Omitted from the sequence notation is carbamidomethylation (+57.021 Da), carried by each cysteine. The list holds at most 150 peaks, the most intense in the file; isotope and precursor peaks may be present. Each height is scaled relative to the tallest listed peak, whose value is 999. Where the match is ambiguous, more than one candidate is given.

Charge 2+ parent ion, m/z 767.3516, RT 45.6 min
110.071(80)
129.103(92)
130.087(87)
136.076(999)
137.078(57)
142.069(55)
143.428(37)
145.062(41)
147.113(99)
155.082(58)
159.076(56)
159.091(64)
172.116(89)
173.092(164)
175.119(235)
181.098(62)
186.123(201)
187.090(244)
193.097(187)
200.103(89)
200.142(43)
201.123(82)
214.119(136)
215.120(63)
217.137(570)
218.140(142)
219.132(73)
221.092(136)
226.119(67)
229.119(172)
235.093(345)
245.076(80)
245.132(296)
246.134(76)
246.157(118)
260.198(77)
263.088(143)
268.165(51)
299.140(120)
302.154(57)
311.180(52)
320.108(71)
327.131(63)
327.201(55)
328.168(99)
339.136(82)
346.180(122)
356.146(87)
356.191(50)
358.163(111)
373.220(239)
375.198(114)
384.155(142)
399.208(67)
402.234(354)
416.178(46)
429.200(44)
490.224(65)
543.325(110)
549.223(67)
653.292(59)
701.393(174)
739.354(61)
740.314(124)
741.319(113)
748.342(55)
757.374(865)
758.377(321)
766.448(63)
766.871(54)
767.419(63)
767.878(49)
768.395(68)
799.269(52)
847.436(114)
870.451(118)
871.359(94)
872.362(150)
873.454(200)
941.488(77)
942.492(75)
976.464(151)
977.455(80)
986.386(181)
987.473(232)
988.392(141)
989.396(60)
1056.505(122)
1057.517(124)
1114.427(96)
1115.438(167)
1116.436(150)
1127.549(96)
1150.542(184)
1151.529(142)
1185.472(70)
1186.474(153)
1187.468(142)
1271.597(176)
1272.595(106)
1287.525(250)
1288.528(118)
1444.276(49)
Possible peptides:
- GYYYNGDSAGLPTR, 0.99
Mods: none
Formula: C68H96N18O23
Calculated monoisotopic mass: 1532.6896 Da
Intensity explained: 19%
Cleavages seen: 6 of 13
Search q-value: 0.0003
Residues the ladder does not order: G1-Y2, Y4-D7, S8-A9, G10-L11, P12-T13
Annotated peaks: 136.076 imm Y; 137.078 imm Y isotope; 175.119 y1; 193.097 a2; 221.092 b2; 268.165 int(GLP); 356.191 y3-NH3; 373.220 y3; 384.155 b3; 543.325 y5; 701.393 y7; 1150.542 y11
Likely also present: MLTAQDMSYDEAR (2+), giving 245.132 b2; 246.157 y2; 346.180 b3; 375.198 y3; 490.224 y4; 653.292 y5; 871.359 y7; 986.386 y8

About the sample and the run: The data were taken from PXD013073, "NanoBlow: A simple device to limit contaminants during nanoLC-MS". Sample: Mus musculus. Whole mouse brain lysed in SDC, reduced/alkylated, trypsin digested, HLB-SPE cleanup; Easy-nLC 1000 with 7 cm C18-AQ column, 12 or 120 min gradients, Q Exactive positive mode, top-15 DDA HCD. Experimental condition: material: brain tryptic digest; dose: 100 ng peptide injected. Digestion enzyme: trypsin. For these measurements the instrument was Q Exactive and fragmentation was done by HCD.